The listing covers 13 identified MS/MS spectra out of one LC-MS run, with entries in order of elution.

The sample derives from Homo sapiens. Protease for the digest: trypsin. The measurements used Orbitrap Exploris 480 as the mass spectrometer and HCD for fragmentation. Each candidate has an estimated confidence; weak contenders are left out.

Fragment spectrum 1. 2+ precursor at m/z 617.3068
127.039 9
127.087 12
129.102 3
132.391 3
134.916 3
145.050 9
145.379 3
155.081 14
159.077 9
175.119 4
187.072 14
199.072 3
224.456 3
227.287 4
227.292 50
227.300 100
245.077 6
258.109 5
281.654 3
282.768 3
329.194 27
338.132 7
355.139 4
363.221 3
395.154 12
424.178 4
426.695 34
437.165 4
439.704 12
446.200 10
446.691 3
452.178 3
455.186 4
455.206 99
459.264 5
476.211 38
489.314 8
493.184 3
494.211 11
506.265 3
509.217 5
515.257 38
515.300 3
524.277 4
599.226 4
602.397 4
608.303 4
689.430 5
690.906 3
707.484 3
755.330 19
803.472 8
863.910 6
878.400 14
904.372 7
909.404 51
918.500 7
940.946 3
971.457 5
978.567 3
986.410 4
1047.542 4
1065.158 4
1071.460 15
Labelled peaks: y4 at 489.314 | y5 +L at 602.397 | y6 +S at 689.430 | y7 +N at 803.472 | y8 +D at 918.500 | y9 +E at 1047.542 | y9++ at 524.277 | b2 +GE at 187.072 | y1-H2O at 129.102 | a2 at 159.077 | parent-H2O++ at 608.303
Possible identities:
1. GEEDNSLSVRK: 0.90
Share of listed intensity explained: 9%; Cleavages seen: 6 of 10; Neutral mass: 1232.599 Da

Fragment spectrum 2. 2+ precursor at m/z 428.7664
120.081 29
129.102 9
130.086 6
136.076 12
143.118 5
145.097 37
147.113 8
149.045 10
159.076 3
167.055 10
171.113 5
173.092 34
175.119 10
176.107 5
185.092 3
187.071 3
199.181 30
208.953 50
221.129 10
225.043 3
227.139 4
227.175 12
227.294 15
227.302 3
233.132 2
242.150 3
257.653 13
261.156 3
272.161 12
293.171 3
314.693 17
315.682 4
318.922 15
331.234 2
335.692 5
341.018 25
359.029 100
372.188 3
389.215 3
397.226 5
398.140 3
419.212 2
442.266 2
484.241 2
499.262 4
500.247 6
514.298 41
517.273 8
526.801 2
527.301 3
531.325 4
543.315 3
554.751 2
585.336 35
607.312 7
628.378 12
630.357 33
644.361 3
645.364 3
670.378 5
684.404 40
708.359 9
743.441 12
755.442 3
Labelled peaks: y1 +K at 147.113 | y2 +N at 261.156 | y3 +Q at 389.215 | y4 +Q at 517.273 | y5 +I at 630.357 | y5++ at 315.682 | y6 +L at 743.441 | b2 +LL at 227.175 | y1-H2O at 129.102 | y1-NH3 at 130.086 | y3-NH3 at 372.188 | y4-H2O at 499.262 | y4-NH3 at 500.247 | a2 at 199.181
Possible identities:
1. LLIQQNK: 0.98
Share of listed intensity explained: 18%; Cleavages seen: 6 of 6; Neutral mass: 855.518 Da
Probably co-isolated: TAVAPIER (2+, m/z 428.75): b2 at 173.092 | y1 at 175.119 | b3 at 272.161 | y4 at 514.298 | y5 at 585.336 | y6 at 684.404 | y7 at 755.442

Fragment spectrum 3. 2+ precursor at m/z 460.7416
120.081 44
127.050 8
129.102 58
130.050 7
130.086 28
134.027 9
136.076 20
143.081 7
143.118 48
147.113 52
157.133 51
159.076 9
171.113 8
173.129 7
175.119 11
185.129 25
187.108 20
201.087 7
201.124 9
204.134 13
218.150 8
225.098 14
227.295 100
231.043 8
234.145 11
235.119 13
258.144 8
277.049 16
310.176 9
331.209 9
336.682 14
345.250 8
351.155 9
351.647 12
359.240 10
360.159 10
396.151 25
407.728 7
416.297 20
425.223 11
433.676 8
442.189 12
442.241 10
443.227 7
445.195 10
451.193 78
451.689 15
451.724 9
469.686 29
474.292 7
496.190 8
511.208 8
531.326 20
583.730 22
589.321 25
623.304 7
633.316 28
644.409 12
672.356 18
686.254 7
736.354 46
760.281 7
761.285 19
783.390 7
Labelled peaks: y1 +K at 147.113 | y3 +VV at 345.250 | y4 +E at 474.292 | y5 +D at 589.321 | y6 +M(ox) at 736.354 | y7++ +L at 425.223 | b2 +AL at 185.129 | y1-H2O at 129.102 | y1-NH3 at 130.086 | y6-CH4SO at 672.356 | a2 at 157.133
Possible identities:
1. ALM(ox)DEVVK: 0.99
Share of listed intensity explained: 28%; Cleavages seen: 6 of 7; Neutral mass: 919.469 Da

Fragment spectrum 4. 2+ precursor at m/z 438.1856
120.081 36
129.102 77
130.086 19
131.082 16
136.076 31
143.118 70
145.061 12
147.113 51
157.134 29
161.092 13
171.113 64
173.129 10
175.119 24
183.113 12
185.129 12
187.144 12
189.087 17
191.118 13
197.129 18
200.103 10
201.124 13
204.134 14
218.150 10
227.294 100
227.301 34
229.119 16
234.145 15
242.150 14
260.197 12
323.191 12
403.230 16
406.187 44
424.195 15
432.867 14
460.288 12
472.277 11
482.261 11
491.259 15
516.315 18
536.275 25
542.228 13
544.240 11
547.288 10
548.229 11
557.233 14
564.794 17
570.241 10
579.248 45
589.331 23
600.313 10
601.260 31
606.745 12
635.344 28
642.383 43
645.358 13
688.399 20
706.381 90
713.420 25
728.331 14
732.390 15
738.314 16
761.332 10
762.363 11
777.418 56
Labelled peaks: y1 +K at 147.113 | y2 +S at 234.145 | y4 +TF at 482.261 | y6 +DM at 728.331 | y1-H2O at 129.102 | y1-NH3 at 130.086 | parent-CH4SO++ at 406.187 | imm(F) at 120.081
Possible identities:
1. M(ox)DMTFSK: 0.85
Share of listed intensity explained: 18%; Cleavages seen: 4 of 6; Neutral mass: 874.357 Da

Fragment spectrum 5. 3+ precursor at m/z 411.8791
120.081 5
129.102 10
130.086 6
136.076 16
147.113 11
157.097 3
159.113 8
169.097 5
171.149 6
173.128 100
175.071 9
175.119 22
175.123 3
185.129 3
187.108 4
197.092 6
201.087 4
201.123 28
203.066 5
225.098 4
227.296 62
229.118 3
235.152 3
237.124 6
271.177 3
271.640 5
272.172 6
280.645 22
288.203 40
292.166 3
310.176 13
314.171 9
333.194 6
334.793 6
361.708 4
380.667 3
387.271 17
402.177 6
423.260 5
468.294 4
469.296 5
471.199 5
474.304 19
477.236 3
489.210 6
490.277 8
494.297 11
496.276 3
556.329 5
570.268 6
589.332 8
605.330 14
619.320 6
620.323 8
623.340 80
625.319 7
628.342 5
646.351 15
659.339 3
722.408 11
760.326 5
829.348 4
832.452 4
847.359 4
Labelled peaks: y1 +R at 175.119 | y2 +L at 288.203 | y3 +V at 387.271 | y4 +S at 474.304 | y5 +D at 589.332 | y6 +G at 646.351 | y8 +SV at 832.452 | b3 +TYH at 402.177 | b4 +S at 489.210 | b7 +VGD at 760.326 | b7++ at 380.667 | b8 +S at 847.359 | y2-NH3 at 271.177 | y6-H2O at 628.342 | b4-H2O at 471.199 | b5-H2O at 570.268 | b8-H2O at 829.348 | a2 at 237.124 | imm(Y) at 136.076
Possible identities:
1. TYHSVGDSVLR: 0.99
Share of listed intensity explained: 27%; Cleavages seen: 8 of 10; Neutral mass: 1232.615 Da
Probably co-isolated: TVEALYK (2+, m/z 412.23): y1 at 147.113 | b2 at 201.123 | y2 at 310.176 | y3 at 423.260 | y4 at 494.297 | y5 at 623.340 | y6 at 722.408

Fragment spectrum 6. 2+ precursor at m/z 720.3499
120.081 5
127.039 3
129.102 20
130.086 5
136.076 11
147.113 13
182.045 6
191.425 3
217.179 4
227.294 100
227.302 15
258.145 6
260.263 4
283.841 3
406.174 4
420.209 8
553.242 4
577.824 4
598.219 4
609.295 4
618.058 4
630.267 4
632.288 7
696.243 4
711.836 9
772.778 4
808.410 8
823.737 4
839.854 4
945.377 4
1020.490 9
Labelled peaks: y1 +K at 147.113 | y4 +GSE at 420.209 | y6 +PD at 632.288 | b6 at 808.410 | b8 +PD at 1020.490 | y1-H2O at 129.102 | y1-NH3 at 130.086 | y2-H2O at 258.145 | parent-NH3++ at 711.836 | imm(F) at 120.081 | imm(Y) at 136.076
Possible identities:
1. YNRFLNPDGSEK: 0.90
Share of listed intensity explained: 35%; Cleavages seen: 3 of 11; Neutral mass: 1438.685 Da

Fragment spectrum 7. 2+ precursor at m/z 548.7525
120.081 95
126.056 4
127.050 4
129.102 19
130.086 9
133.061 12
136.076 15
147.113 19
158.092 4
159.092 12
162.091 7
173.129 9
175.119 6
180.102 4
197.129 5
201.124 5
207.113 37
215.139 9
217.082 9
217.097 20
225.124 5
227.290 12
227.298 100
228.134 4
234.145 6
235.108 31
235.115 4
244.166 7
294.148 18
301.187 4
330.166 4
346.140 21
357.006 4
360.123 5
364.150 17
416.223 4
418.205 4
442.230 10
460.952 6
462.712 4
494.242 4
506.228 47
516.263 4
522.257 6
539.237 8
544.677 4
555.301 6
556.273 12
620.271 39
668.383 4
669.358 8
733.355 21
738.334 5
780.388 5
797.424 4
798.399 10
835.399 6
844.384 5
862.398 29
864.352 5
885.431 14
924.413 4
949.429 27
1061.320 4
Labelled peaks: y1 +K at 147.113 | y2 +M(ox) at 294.148 | y4 +PD at 506.228 | y5 +N at 620.271 | y6 +I at 733.355 | y7 +E at 862.398 | y8 +S at 949.429 | b2 +FS at 235.108 | b3 +E at 364.150 | y1-H2O at 129.102 | y1-NH3 at 130.086 | y4-CH4SO at 442.230 | y5-CH4SO at 556.273 | y6-CH4SO at 669.358 | y7-CH4SO at 798.399 | y7-H2O at 844.384 | y8-CH4SO at 885.431 | b2-H2O at 217.097 | b3-H2O at 346.140 | a2 at 207.113 | internal SE at 217.082 | internal IN at 228.134 | internal SEI at 330.166 | internal PDM(ox) at 360.123 | imm(F) at 120.081
Possible identities:
1. FSEINPDM(ox)K: 0.99
Share of listed intensity explained: 62%; Cleavages seen: 7 of 8; Neutral mass: 1095.490 Da

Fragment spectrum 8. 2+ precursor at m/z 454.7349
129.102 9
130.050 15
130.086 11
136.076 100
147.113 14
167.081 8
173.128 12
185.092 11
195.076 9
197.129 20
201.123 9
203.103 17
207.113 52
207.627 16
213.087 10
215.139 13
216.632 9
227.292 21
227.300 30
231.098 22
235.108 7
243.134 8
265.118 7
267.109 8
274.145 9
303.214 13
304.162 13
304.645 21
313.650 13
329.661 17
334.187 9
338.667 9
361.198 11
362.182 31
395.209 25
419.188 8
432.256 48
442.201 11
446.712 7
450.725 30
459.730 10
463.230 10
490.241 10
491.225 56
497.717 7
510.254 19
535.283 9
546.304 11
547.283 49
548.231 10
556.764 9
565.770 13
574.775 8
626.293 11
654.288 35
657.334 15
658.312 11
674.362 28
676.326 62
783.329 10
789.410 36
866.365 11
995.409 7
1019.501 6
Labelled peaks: y1 +K at 147.113 | y3 +WV at 432.256 | y4 +N at 546.304 | y5 +Q at 674.362 | b2 +AY at 235.108 | y1-H2O at 129.102 | y1-NH3 at 130.086 | y5-NH3 at 657.334 | a2 at 207.113 | imm(Y) at 136.076
Possible identities:
1. AYQNWVK: 0.95
Share of listed intensity explained: 25%; Cleavages seen: 4 of 6; Neutral mass: 907.455 Da
Probably co-isolated: QLHEYETELEDERK (4+, m/z 455.47): y2 at 303.214 | y4 at 547.283 | y5 at 676.326 | y6 at 789.410 | y8 at 1019.501

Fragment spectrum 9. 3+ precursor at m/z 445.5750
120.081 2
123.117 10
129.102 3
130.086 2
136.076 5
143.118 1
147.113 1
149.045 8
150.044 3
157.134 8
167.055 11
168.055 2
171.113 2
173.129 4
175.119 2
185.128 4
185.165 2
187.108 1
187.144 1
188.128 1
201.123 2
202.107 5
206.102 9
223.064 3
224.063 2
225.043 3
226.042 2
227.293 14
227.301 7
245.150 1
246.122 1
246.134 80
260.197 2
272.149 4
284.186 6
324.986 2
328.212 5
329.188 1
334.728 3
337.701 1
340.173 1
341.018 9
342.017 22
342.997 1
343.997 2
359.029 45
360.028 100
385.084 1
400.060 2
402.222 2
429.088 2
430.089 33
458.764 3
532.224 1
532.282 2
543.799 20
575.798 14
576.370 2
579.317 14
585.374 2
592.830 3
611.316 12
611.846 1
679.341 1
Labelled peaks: y1 +R at 175.119 | y5++ at 337.701 | y6++ +E at 402.222 | y7++ +L at 458.764 | y9++ +SM(ox) at 575.798 | y10++ +A at 611.316 | b2 +LA at 185.128 | b5 +SM(ox)L at 532.282 | y5-NH3++ at 329.188 | y9-CH4SO++ at 543.799 | y10-CH4SO++ at 579.317 | a2 at 157.134
Possible identities:
1. LASM(ox)LETLRER: 0.90
Share of listed intensity explained: 16%; Cleavages seen: 6 of 10; Neutral mass: 1333.703 Da

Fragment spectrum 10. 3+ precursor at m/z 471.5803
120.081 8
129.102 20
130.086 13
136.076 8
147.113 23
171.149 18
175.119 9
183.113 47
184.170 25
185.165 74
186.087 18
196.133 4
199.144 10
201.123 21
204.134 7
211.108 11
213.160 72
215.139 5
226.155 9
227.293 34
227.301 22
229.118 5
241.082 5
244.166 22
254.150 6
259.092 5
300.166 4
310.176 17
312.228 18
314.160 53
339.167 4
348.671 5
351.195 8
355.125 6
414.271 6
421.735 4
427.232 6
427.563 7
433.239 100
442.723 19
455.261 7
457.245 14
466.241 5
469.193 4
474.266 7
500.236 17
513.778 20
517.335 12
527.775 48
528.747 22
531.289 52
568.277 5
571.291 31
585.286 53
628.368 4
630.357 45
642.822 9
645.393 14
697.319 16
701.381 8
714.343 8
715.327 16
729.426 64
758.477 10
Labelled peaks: y1 +K at 147.113 | y2 +P at 244.166 | y4 +GL at 414.271 | y11+++ at 433.239 | b7++ at 442.723 | b8++ +D at 500.236 | b9++ +G at 528.747 | b10++ +L at 585.286 | y1-H2O at 129.102 | y1-NH3 at 130.086 | y2-H2O at 226.155 | imm(F) at 120.081
Possible identities:
1. DPDRFRPDGLPK: 0.90
Share of listed intensity explained: 25%; Cleavages seen: 6 of 11; Neutral mass: 1411.719 Da

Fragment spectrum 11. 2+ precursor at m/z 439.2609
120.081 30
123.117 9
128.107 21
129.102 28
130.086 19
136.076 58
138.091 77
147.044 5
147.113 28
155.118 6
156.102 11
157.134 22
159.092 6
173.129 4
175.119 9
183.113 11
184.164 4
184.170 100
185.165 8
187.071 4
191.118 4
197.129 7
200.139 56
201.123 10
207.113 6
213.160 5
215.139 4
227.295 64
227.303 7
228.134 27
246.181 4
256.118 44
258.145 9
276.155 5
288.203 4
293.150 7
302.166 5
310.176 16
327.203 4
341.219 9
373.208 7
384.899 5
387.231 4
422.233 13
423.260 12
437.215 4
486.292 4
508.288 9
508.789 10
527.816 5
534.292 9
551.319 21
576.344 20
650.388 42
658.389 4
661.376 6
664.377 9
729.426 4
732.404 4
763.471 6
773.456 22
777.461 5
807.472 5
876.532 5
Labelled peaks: y1 +K at 147.113 | y2 +Y at 310.176 | y3 +L at 423.260 | y4 +Q at 551.319 | y5 +V at 650.388 | y6 +L at 763.471 | b2 +NL at 228.134 | b3 +V at 327.203 | y1-H2O at 129.102 | y1-NH3 at 130.086 | y2-NH3 at 293.150 | y4-NH3 at 534.292 | a2 at 200.139 | internal LVQ at 341.219 | imm(Y) at 136.076
Possible identities:
1. NLVQLYK: 0.99
Share of listed intensity explained: 35%; Cleavages seen: 6 of 6; Neutral mass: 876.507 Da

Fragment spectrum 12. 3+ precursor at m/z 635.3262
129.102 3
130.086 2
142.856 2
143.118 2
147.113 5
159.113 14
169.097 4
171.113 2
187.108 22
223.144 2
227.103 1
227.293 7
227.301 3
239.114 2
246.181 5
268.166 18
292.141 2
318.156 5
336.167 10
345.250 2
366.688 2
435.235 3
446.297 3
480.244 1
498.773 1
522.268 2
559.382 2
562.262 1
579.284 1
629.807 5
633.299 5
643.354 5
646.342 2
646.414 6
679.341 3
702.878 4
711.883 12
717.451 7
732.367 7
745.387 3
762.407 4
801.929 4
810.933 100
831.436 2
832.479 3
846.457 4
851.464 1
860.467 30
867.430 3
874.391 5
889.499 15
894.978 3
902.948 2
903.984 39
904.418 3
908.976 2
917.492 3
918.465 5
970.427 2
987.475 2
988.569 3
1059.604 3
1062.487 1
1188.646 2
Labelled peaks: y1 +K at 147.113 | y5 at 646.342 | y7 +SL at 846.457 | y8 +A at 917.492 | y15++ at 867.430 | y16++ +A at 902.948 | b2 +VA at 171.113 | b8 at 874.391 | b9 +I at 987.475 | y1-H2O at 129.102 | y1-NH3 at 130.086 | a2 at 143.118
Possible identities:
1. VASERDTDIASLQEELK: 0.90
Share of listed intensity explained: 8%; Cleavages seen: 7 of 16; Neutral mass: 1902.957 Da
Probably co-isolated: VSVPTHPEAVGDASLTVVK (3+, m/z 636.01): b2 at 187.108 | y2 at 246.181 | y3 at 345.250 | y4 at 446.297 | y5 at 559.382 | y6 at 646.414 | y7 at 717.451 | y8 at 832.479 | y9 at 889.499 | b9 at 918.465 | y10 at 988.569 | y11 at 1059.604 | y12 at 1188.646

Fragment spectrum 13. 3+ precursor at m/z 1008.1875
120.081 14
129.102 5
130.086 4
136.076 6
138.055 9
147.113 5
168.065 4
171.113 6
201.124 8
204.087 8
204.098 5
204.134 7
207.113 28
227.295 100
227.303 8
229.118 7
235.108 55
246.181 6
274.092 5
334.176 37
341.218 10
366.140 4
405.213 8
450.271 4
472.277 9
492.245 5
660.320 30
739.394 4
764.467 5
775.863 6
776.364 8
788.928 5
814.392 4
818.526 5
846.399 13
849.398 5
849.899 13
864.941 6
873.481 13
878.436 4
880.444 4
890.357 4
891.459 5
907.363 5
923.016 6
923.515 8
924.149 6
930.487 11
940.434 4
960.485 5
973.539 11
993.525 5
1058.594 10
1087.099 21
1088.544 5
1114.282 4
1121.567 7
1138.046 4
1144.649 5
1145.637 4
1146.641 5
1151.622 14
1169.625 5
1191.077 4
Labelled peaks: y1 +K at 147.113 | y2 +G at 204.134 | y4 +FV at 450.271 | y7 +RVL at 818.526 | y11 at 1144.649 | y18++ at 873.481 | y19++ +V at 923.016 | y20++ +T at 973.539 | y22++ +VA at 1058.594 | y23++ +G at 1087.099 | y24++ +E at 1151.622 | b2 +SF at 235.108 | b3 +V at 334.176 | b4 +A at 405.213 | b5 +S at 492.245 | y1-H2O at 129.102 | y1-NH3 at 130.086 | b9-NH3 at 890.357 | a2 at 207.113 | internal VA at 171.113 | internal TV at 201.124 | imm(F) at 120.081 | y19++ M+1 at 923.515
Possible identities:
1. SFVASNDEGVATVGLVSSTGPGGDRVLFVGK: 0.99
Share of listed intensity explained: 44%; Cleavages seen: 15 of 30; Neutral mass: 3021.541 Da